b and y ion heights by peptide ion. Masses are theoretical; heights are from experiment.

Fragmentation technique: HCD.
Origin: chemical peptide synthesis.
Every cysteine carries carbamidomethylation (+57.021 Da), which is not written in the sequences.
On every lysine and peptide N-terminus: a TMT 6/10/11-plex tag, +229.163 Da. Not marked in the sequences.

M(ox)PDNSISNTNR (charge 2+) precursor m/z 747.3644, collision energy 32
(175.119, 360) = y1
(289.162, 60) = y2
(377.206, 999) = b1
(390.210, 130) = y3
(504.252, 40) = y4
(559.265, 100) = y10^2+
(589.285, 240) = b3
(591.284, 190) = y5
(703.328, 40) = b4
(704.369, 80) = y6
(790.360, 60) = b5
(791.401, 80) = y7
(903.444, 90) = b6
(905.444, 759) = y8
(990.476, 30) = b7
(1020.470, 30) = y9
(1117.523, 979) = y10
(1319.610, 40) = b10

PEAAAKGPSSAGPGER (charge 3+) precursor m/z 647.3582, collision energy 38
(175.119, 999) = y1
(181.095, 60) = y3^2+
(456.266, 430) = b2
(458.236, 190) = y4
(513.821, 440) = b6^2+
(515.257, 270) = y5
(527.303, 200) = b3
(542.332, 410) = b7^2+
(586.294, 130) = y6
(598.340, 290) = b4
(634.374, 190) = b9^2+
(636.349, 150) = y11^2+
(669.377, 300) = b5
(671.867, 250) = y12^2+
(673.326, 90) = y7
(677.890, 450) = b10^2+
(707.386, 260) = y13^2+
(713.409, 410) = b11^2+
(741.919, 769) = b12^2+
(742.905, 659) = y14^2+
(807.426, 110) = y15^2+
(818.957, 210) = b14^2+
(857.411, 230) = y9
(883.478, 689) = b15^2+
(914.433, 509) = y10

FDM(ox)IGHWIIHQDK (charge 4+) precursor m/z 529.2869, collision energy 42
(246.155, 30) = y2^2+
(310.184, 20) = y3^2+
(376.276, 959) = y1
(377.239, 110) = b1
(378.714, 380) = y4^2+
(435.256, 80) = y5^2+
(435.914, 30) = y8^3+
(473.736, 470) = b6^2+
(491.303, 699) = y2
(491.798, 30) = y6^2+
(492.266, 999) = b2
(566.776, 240) = b7^2+
(584.837, 90) = y7^2+
(619.361, 549) = y3
(623.318, 90) = b8^2+
(639.301, 300) = b3
(653.367, 20) = y8^2+
(681.878, 30) = y9^2+
(752.385, 50) = b4
(756.420, 220) = y4
(809.406, 140) = b5
(869.504, 90) = y5
(946.465, 60) = b6
(982.588, 30) = y6

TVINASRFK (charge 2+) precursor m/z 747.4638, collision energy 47
(331.218, 999) = b1
(376.276, 589) = y1
(430.286, 769) = b2
(523.344, 350) = y2
(543.370, 300) = b3
(657.413, 410) = b4
(679.445, 60) = y3
(728.450, 140) = b5
(815.482, 90) = b6
(837.514, 60) = y5
(951.557, 80) = y6
(971.584, 60) = b7
(1064.641, 100) = y7

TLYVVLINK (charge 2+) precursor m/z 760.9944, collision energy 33
(331.218, 759) = b1
(376.276, 460) = y1
(444.302, 829) = b2
(490.319, 899) = y2
(603.403, 689) = y3
(607.365, 999) = b3
(706.434, 969) = b4
(716.487, 809) = y4
(805.502, 789) = b5
(815.555, 749) = y5
(914.624, 370) = y6
(918.586, 500) = b6
(1031.670, 250) = b7
(1077.687, 330) = y7
(1145.713, 60) = b8
(1190.771, 180) = y8

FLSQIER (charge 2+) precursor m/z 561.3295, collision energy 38
(175.119, 999) = y1
(304.162, 60) = y2
(377.239, 320) = b1
(417.246, 40) = y3
(490.323, 250) = b2
(545.304, 30) = y4
(577.355, 250) = b3
(632.336, 160) = y5
(705.413, 619) = b4
(745.420, 220) = y6
(818.497, 200) = b5
(947.540, 180) = b6

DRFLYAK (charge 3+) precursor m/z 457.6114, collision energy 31
(224.160, 20) = y2^2+
(251.153, 390) = b2^2+
(305.692, 70) = y3^2+
(324.687, 100) = b3^2+
(345.197, 150) = b1
(362.234, 30) = y4^2+
(376.276, 470) = y1
(381.229, 110) = b4^2+
(447.313, 999) = y2
(462.761, 120) = b5^2+
(498.279, 90) = b6^2+
(501.298, 20) = b2
(513.819, 300) = y6^2+
(610.376, 669) = y3
(723.460, 130) = y4
(761.451, 30) = b4
(870.529, 130) = y5
(924.514, 30) = b5
(995.551, 40) = b6